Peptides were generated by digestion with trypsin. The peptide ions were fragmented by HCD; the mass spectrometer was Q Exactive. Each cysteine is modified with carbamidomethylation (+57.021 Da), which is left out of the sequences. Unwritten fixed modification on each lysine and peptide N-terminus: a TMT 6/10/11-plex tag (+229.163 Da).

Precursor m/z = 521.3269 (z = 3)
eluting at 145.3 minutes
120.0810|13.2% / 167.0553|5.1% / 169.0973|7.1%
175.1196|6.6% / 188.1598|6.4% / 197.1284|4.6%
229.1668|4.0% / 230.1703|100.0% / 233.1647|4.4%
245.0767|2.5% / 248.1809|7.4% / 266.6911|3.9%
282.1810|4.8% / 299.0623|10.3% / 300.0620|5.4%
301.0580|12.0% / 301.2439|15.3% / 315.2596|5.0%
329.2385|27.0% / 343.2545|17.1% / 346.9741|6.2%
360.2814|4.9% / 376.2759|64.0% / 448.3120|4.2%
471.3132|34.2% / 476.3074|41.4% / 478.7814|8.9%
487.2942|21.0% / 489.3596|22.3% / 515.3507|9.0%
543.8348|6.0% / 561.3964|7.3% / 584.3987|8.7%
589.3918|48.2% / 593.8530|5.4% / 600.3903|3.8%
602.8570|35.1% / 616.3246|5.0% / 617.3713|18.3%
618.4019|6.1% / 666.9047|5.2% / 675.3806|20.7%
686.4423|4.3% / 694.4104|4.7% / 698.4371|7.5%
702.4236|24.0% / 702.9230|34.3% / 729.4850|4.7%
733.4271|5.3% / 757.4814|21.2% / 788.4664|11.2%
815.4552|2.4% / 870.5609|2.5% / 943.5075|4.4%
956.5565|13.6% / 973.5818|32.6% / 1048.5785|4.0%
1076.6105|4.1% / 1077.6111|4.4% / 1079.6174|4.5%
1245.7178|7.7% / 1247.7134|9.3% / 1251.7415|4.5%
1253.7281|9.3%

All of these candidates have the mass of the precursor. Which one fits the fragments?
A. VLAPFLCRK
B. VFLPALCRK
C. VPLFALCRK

B fits best.

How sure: 99%
Peaks accounted for: immonium F 120.0810, int PA 169.0973, cleaved tag 230.1703, y2^2 266.6911, int LPA 282.1810, a1 301.2439, b1 329.2385, y1 376.2759, a2 448.3120, b2 476.3074, y6-NH3^2 478.7814, y6^2 487.2942, y2-NH3 515.3507, y7^2 543.8348, a3 561.3964, b3 589.3918, b8^2 593.8530, y8^2 617.3713, y3-NH3 675.3806, b4 686.4423, a5 729.4850, b5 757.4814, y4-NH3 788.4664, b6 870.5609, y6-NH3 956.5565, y6 973.5818